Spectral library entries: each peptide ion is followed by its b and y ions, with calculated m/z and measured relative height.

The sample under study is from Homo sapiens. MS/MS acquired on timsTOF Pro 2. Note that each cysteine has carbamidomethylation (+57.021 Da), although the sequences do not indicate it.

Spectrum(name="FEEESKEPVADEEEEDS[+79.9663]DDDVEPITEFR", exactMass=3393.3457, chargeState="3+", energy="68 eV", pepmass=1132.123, peaks=[
    (175.12,6.4,"y1"),
    (277.12,12.8,"b2"),
    (322.19,23.2,"y2"),
    (381.71,6.3,"y6^2"),
    (406.16,11.1,"b3"),
    (440.19,2.4,"b7^2"),
    (446.23,2.9,"y7^2"),
    (451.23,9.4,"y3"),
    (488.72,5.4,"b8^2"),
    (535.20,8.5,"b4"),
    (538.25,4.3,"b9^2"),
    (552.28,46.6,"y4"),
    (553.28,14.6,"y9^2"),
    (573.77,3.7,"b10^2"),
    (622.24,5.9,"b5"),
    (631.28,2.4,"b11^2"),
    (665.36,9.2,"y5"),
    (668.31,3.7,"y11^2"),
    (695.80,3.9,"b12^2"),
    (750.33,10.9,"b6"),
    (751.81,3.6,"y12^2"),
    (760.33,4.2,"b13^2"),
    (762.41,100.0,"y6"),
    (824.85,8.8,"b14^2"),
    (873.84,5.0,"y14^2"),
    (879.37,13.8,"b7"),
    (889.37,3.9,"b15^2"),
    (891.46,46.3,"y7"),
    (938.36,4.0,"y15^2"),
    (946.88,7.2,"b16^2"),
    (976.43,4.5,"b8"),
    (990.53,8.2,"y8"),
    (1002.88,4.4,"y16^2"),
    (1067.40,3.5,"y17^2"),
    (1075.49,9.1,"b9"),
    (1087.89,4.5,"b18^2"),
    (1105.55,7.2,"y9"),
    (1124.92,4.2,"y18^2"),
    (1145.41,1.8,"b19^2"),
    (1146.53,3.0,"b10"),
    (1160.44,4.1,"y19^2"),
    (1202.92,3.6,"b20^2"),
    (1220.58,3.8,"y10"),
    (1252.46,2.0,"b21^2"),
    (1258.50,8.1,"y21^2"),
    (1261.56,3.1,"b11"),
    (1316.98,6.4,"b22^2"),
    (1323.02,2.6,"y22^2"),
    (1335.61,3.0,"y11"),
    (1365.50,2.7,"b23^2"),
    (1387.07,3.6,"y23^2"),
    (1390.60,2.0,"b12"),
    (1422.04,4.9,"b24^2"),
    (1430.58,4.3,"y24^2"),
    (1472.57,3.1,"b25^2"),
    (1495.10,2.4,"y25^2"),
    (1502.60,4.0,"y12"),
    (1519.64,5.3,"b13"),
    (1537.09,5.6,"b26^2"),
    (1559.62,2.0,"y26^2"),
    (1617.63,1.5,"y13"),
    (1648.69,0.8,"b14"),
    (1746.67,5.4,"y14"),
    (1777.73,1.5,"b15"),
    (1875.72,1.5,"y15"),
    (1892.76,1.3,"b16")
])

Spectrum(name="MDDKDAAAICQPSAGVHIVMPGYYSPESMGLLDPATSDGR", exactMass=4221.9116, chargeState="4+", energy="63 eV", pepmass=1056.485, peaks=[
    (232.14,62.8,"y2"),
    (268.13,48.0,"y5^2"),
    (352.17,48.0,"y7^2"),
    (362.10,27.4,"b3"),
    (409.69,37.7,"y8^2"),
    (434.20,16.0,"y4"),
    (535.25,33.2,"y5"),
    (546.23,37.7,"b10^2"),
    (605.22,11.4,"b5"),
    (606.28,32.0,"y6"),
    (658.78,33.7,"b12^2"),
    (660.32,28.6,"y13^2"),
    (676.26,45.7,"b6"),
    (703.34,100.0,"y7"),
    (747.30,28.6,"b7"),
    (773.36,38.9,"y15^2"),
    (816.88,28.0,"y16^2"),
    (818.33,53.1,"b8"),
    (818.36,44.0,"y8"),
    (884.39,43.4,"b17^2"),
    (931.42,12.6,"b9"),
    (931.45,84.6,"y9"),
    (990.47,37.7,"b19^2"),
    (1044.53,13.7,"y10"),
    (1055.99,14.9,"b20^2"),
    (1056.98,30.3,"y20^2"),
    (1091.45,22.3,"b10"),
    (1101.55,27.4,"y11"),
    (1214.56,42.3,"b23^2"),
    (1219.51,21.1,"b11"),
    (1232.59,25.7,"y12"),
    (1296.09,5.1,"b24^2"),
    (1297.11,57.1,"y24^2"),
    (1319.63,12.6,"y13"),
    (1339.61,21.7,"b25^2"),
    (1452.65,28.0,"b27^2"),
    (1545.72,26.9,"y15"),
    (1561.69,25.1,"b29^2"),
    (1590.20,11.4,"b30^2"),
    (1760.80,26.3,"b33^2")
])

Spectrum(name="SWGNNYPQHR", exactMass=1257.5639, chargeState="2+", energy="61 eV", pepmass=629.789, peaks=[
    (274.12,61.5,"b2"),
    (312.18,47.2,"y2"),
    (440.24,60.4,"y3"),
    (537.29,100.0,"y4"),
    (700.35,83.5,"y5"),
    (814.40,43.9,"y6"),
    (928.44,23.1,"y7"),
    (985.46,86.8,"y8"),
    (1171.54,51.7,"y9")
])

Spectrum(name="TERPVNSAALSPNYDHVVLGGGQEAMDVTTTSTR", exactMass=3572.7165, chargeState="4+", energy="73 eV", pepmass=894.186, peaks=[
    (175.12,16.1,"y1"),
    (231.10,10.9,"b2"),
    (276.17,38.3,"y2"),
    (283.15,27.8,"y5^2"),
    (349.19,25.7,"b6^2"),
    (363.20,39.1,"y3"),
    (387.20,44.8,"b3"),
    (392.70,21.7,"b7^2"),
    (428.22,24.4,"b8^2"),
    (463.74,33.9,"b9^2"),
    (464.25,56.9,"y4"),
    (484.25,29.1,"b4"),
    (506.24,27.0,"y9^2"),
    (520.28,31.7,"b10^2"),
    (541.76,4.8,"y10^2"),
    (563.80,36.1,"b11^2"),
    (565.29,99.6,"y5"),
    (583.32,47.4,"b5"),
    (666.34,77.0,"y6"),
    (669.34,29.1,"b13^2"),
    (670.31,17.4,"y12^2"),
    (697.36,38.3,"b6"),
    (727.33,8.7,"y14^2"),
    (750.88,15.2,"b14^2"),
    (765.41,74.8,"y7"),
    (784.39,26.1,"b7"),
    (808.39,29.1,"b15^2"),
    (812.39,4.3,"y16^2"),
    (855.43,65.7,"b8"),
    (876.92,43.9,"b16^2"),
    (880.44,100.0,"y8"),
    (926.45,33.0,"b17^2"),
    (926.47,74.8,"b9"),
    (975.99,67.8,"b18^2"),
    (1011.48,59.6,"y9"),
    (1032.53,30.9,"b19^2"),
    (1039.55,32.6,"b10"),
    (1061.04,28.7,"b20^2"),
    (1082.51,49.1,"y10"),
    (1118.06,33.0,"b22^2"),
    (1119.03,32.2,"y21^2"),
    (1126.59,13.0,"b11"),
    (1182.09,48.7,"b23^2"),
    (1211.56,43.0,"y11"),
    (1224.58,31.7,"y23^2"),
    (1246.61,33.5,"b24^2"),
    (1268.09,20.0,"y24^2"),
    (1282.13,35.6,"b25^2"),
    (1324.63,21.3,"y25^2"),
    (1337.68,4.8,"b13"),
    (1339.62,24.8,"y12"),
    (1347.65,14.3,"b26^2"),
    (1396.64,14.8,"y13"),
    (1453.66,8.3,"y14"),
    (1454.70,21.3,"b28^2"),
    (1500.74,15.6,"b14"),
    (1510.68,10.4,"y15"),
    (1615.77,7.8,"b15"),
    (1722.83,4.8,"y17"),
    (1821.90,9.1,"y18"),
    (1851.90,3.9,"b17")
])

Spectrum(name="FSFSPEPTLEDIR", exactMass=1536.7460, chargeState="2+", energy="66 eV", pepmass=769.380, peaks=[
    (175.12,5.9,"y1"),
    (235.11,29.0,"b2"),
    (288.20,89.0,"y2"),
    (403.23,10.8,"y3"),
    (469.21,10.3,"b4"),
    (532.27,9.4,"y4"),
    (566.26,4.5,"b5"),
    (645.36,11.5,"y5"),
    (695.30,3.1,"b6"),
    (746.40,8.2,"y6"),
    (843.46,82.6,"y7"),
    (972.50,32.6,"y8"),
    (1069.55,100.0,"y9"),
    (1156.58,26.1,"y10"),
    (1303.65,8.8,"y11"),
    (1390.68,5.2,"y12")
])

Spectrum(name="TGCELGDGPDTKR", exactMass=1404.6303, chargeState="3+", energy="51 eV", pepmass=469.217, peaks=[
    (175.12,69.9,"y1"),
    (303.21,100.0,"y2"),
    (308.67,68.5,"y5^2"),
    (319.11,49.3,"b3"),
    (404.26,95.9,"y3"),
    (448.15,61.6,"b4"),
    (519.29,94.5,"y4"),
    (616.34,64.4,"y5"),
    (673.36,95.9,"y6"),
    (788.39,67.1,"y7"),
    (845.41,38.4,"y8"),
    (958.50,12.3,"y9")
])

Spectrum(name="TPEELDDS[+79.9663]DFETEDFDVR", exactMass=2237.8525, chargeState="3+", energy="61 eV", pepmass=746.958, peaks=[
    (175.12,25.9,"y1"),
    (199.11,33.2,"b2"),
    (274.19,98.5,"y2"),
    (328.15,50.2,"b3"),
    (389.21,38.0,"y3"),
    (441.20,36.1,"y7^2"),
    (457.19,33.2,"b4"),
    (536.28,62.5,"y4"),
    (570.28,31.2,"b5"),
    (651.31,74.2,"y5"),
    (685.30,18.5,"b6"),
    (780.35,100.0,"y6"),
    (800.33,39.0,"b7"),
    (881.40,71.7,"y7"),
    (1010.44,88.3,"y8"),
    (1082.36,17.1,"b9"),
    (1229.42,21.5,"b10")
])

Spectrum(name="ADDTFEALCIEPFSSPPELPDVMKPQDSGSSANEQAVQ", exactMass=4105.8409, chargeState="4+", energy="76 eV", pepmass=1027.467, peaks=[
    (246.14,27.9,"y2"),
    (302.10,60.7,"b3"),
    (317.18,100.0,"y3"),
    (403.15,82.3,"b4"),
    (445.24,49.4,"y4"),
    (574.28,89.9,"y5"),
    (679.26,67.1,"b6"),
    (750.29,70.9,"b7"),
    (846.40,73.4,"y8"),
    (863.38,54.4,"b8"),
    (933.43,49.4,"y9"),
    (990.45,68.4,"y10"),
    (1023.41,73.4,"b9"),
    (1136.49,45.6,"b10"),
    (1164.04,82.3,"y22^2"),
    (1265.54,68.4,"b11"),
    (1299.60,39.2,"y25^2"),
    (1417.62,74.7,"y14"),
    (1509.66,74.7,"b13"),
    (1545.71,44.3,"y15"),
    (1596.69,27.9,"b14"),
    (1622.74,46.8,"y30^2")
])

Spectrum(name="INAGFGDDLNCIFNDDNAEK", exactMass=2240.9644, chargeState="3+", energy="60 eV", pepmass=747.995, peaks=[
    (347.19,45.1,"y3"),
    (356.19,68.6,"b4"),
    (461.24,27.4,"y4"),
    (503.26,48.0,"b5"),
    (560.28,39.2,"b6"),
    (576.26,100.0,"y5"),
    (613.26,33.3,"y10^2"),
    (675.31,36.3,"b7"),
    (691.29,23.5,"y6"),
    (790.34,39.2,"b8"),
    (805.33,41.2,"y7"),
    (903.42,27.4,"b9"),
    (952.40,41.2,"y8"),
    (1065.48,27.4,"y9"),
    (1339.56,10.8,"y11")
])

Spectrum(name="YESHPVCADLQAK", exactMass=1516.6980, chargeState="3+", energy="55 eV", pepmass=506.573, peaks=[
    (218.15,39.2,"y2"),
    (293.11,35.4,"b2"),
    (323.18,32.6,"y6^2"),
    (346.21,34.3,"y3"),
    (357.17,100.0,"b6^2"),
    (380.15,20.4,"b3"),
    (403.20,19.9,"y7^2"),
    (452.73,69.6,"y8^2"),
    (459.29,51.4,"y4"),
    (501.26,38.7,"y9^2"),
    (517.20,13.3,"b4"),
    (574.32,49.2,"y5"),
    (613.30,28.2,"y11^2"),
    (614.26,49.2,"b5"),
    (645.36,44.8,"y6"),
    (713.33,31.5,"b6"),
    (805.39,5.0,"y7"),
    (873.36,17.7,"b7"),
    (904.46,22.7,"y8"),
    (944.39,39.2,"b8"),
    (1001.51,24.3,"y9"),
    (1059.42,10.5,"b9")
])

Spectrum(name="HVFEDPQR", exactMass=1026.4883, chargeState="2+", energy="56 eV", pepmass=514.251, peaks=[
    (175.12,9.6,"y1"),
    (237.13,22.9,"b2"),
    (303.18,11.0,"y2"),
    (384.20,7.2,"b3"),
    (400.23,100.0,"y3"),
    (515.26,7.4,"y4"),
    (628.27,7.2,"b5"),
    (644.30,7.7,"y5"),
    (791.37,7.7,"y6"),
    (890.44,15.1,"y7")
])

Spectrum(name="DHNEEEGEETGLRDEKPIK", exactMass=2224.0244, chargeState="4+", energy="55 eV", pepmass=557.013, peaks=[
    (253.09,100.0,"b2"),
    (260.20,26.9,"y2"),
    (357.25,45.0,"y3"),
    (367.14,22.9,"b3"),
    (443.26,33.3,"y7^2"),
    (485.34,8.8,"y4"),
    (496.18,61.9,"b4"),
    (499.80,4.4,"y8^2"),
    (528.31,34.1,"y9^2"),
    (535.19,19.7,"b9^2"),
    (614.39,23.3,"y5"),
    (625.22,16.9,"b5"),
    (643.36,37.4,"y11^2"),
    (736.39,25.3,"y13^2"),
    (754.26,16.5,"b6"),
    (811.29,16.9,"b7"),
    (885.52,18.5,"y7"),
    (940.33,12.5,"b8"),
    (998.60,4.0,"y8"),
    (1055.62,17.3,"y9"),
    (1156.67,7.6,"y10")
])

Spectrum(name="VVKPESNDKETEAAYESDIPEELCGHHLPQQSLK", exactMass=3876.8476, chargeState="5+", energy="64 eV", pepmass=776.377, peaks=[
    (327.24,43.8,"b3"),
    (347.23,30.8,"y3"),
    (424.29,78.1,"b4"),
    (475.29,45.9,"y4"),
    (475.77,27.4,"y8^2"),
    (553.33,39.7,"b5"),
    (603.35,31.5,"y5"),
    (614.31,30.1,"b11^2"),
    (652.83,52.1,"y11^2"),
    (678.84,50.7,"b12^2"),
    (700.40,100.0,"y6"),
    (709.37,52.7,"y12^2"),
    (714.35,44.5,"b13^2"),
    (749.87,71.2,"b14^2"),
    (754.41,34.3,"b7"),
    (773.89,80.8,"y13^2"),
    (813.48,45.9,"y7"),
    (831.40,33.6,"b15^2"),
    (838.41,74.0,"y14^2"),
    (869.44,34.3,"b8"),
    (886.94,70.6,"y15^2"),
    (950.54,37.7,"y8"),
    (996.96,54.8,"b18^2"),
    (997.53,8.2,"b9"),
    (1044.51,45.9,"y18^2"),
    (1144.62,28.1,"y10"),
    (1287.61,30.1,"b23^2"),
    (1304.65,8.2,"y11"),
    (1356.66,20.5,"b12"),
    (1376.65,43.8,"y24^2"),
    (1427.70,32.2,"b13"),
    (1498.74,6.8,"b14"),
    (1992.90,27.4,"b18")
])

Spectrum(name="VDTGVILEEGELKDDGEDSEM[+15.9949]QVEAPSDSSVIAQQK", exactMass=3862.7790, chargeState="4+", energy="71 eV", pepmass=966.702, peaks=[
    (215.10,26.3,"b2"),
    (275.17,38.9,"y2"),
    (316.15,39.4,"b3"),
    (373.17,78.3,"b4"),
    (403.23,31.4,"y3"),
    (472.24,37.1,"b5"),
    (474.27,34.9,"y4"),
    (488.26,31.4,"y9^2"),
    (580.30,71.4,"y11^2"),
    (585.32,38.9,"b6"),
    (587.35,66.3,"y5"),
    (615.82,46.9,"y12^2"),
    (686.42,24.0,"y6"),
    (698.41,25.7,"b7"),
    (773.45,28.0,"y7"),
    (793.90,59.4,"y15^2"),
    (827.45,33.7,"b8"),
    (860.48,38.3,"y8"),
    (867.42,31.4,"y16^2"),
    (956.49,28.6,"b9"),
    (957.94,24.0,"b18^2"),
    (975.46,21.7,"y18^2"),
    (975.51,27.4,"y9"),
    (1032.97,35.4,"y19^2"),
    (1062.54,5.1,"y10"),
    (1097.49,28.6,"y20^2"),
    (1139.50,27.4,"b21^2"),
    (1142.56,14.3,"b11"),
    (1159.60,100.0,"y11"),
    (1203.53,34.9,"b22^2"),
    (1230.63,58.8,"y12"),
    (1255.64,19.4,"b12"),
    (1359.68,35.4,"y13"),
    (1361.62,32.0,"y25^2"),
    (1458.74,6.3,"y14"),
    (1586.80,14.3,"y15"),
    (1670.81,20.6,"b16"),
    (1799.85,23.4,"b17")
])